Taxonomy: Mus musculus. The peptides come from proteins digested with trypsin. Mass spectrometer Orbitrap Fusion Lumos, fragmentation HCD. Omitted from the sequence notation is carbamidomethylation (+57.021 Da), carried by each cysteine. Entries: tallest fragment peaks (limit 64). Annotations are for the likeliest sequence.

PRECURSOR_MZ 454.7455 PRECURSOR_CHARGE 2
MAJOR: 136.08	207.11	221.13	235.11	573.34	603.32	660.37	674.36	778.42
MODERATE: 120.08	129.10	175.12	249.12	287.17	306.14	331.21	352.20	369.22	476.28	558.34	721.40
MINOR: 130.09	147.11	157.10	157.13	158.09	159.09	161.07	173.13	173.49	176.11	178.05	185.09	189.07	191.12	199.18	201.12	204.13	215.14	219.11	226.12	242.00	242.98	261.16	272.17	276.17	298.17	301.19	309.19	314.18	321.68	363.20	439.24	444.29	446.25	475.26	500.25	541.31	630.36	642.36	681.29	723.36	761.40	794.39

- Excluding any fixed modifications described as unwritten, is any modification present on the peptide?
  No, there is none to report.

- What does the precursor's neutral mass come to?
  Applying (m/z − 1.00728) × 2 yields 907.476 Da.

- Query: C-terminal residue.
  Arginine, R.

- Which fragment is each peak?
  175.12: y1, 276.17: y2, 363.20: y3, 476.28: y4, 573.34: y5, 287.17: y5++, 660.37: y6, 249.12: b2, 158.09: y1-NH3, 642.36: y6-H2O, 321.68: y6-H2O++, 221.13: a2, 298.17: int SPL, 120.08: F immonium

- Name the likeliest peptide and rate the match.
  TFSPLSTR
How sure: confident, 99%
Probable co-eluting peptide: AYAFSPPR/2 at m/z 454.74, with 235.11: b2, 272.17: y2, 306.14: b3, 369.22: y3, 603.32: y5, 674.36: y6